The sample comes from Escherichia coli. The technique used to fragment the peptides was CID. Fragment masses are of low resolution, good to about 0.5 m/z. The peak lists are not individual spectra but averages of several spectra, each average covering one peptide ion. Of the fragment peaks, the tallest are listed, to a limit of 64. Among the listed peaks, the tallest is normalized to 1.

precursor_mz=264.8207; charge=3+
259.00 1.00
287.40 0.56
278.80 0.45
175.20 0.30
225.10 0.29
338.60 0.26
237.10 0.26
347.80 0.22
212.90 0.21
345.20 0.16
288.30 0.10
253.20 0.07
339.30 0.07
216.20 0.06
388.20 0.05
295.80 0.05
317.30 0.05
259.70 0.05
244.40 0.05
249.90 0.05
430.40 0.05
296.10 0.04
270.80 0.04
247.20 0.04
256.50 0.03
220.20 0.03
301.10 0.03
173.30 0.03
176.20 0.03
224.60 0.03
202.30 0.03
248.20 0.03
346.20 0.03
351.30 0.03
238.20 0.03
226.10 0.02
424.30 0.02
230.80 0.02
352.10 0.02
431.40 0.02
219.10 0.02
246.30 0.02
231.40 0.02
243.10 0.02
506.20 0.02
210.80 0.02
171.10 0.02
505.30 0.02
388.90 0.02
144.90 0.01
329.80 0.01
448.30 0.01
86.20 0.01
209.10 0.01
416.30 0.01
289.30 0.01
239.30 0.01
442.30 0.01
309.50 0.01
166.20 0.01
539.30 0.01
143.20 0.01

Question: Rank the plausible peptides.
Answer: VHPNGIR [probable, 90%]

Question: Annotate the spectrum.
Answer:
175.20: y1
225.10: b4^2
237.10: b2
253.20: b5^2
259.00: prec-H2O^3
278.80: y5^2
345.20: y3

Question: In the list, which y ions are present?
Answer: y1, y3 and y5.

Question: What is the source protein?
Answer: Small ribosomal subunit protein uS3 (rpsC, P0A7V3), residues 5 to 11.

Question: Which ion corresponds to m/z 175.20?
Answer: It is y1 at m/z 175.20: the last residue (R), charge 1+.

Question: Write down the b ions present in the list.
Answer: b2, b4 and b5.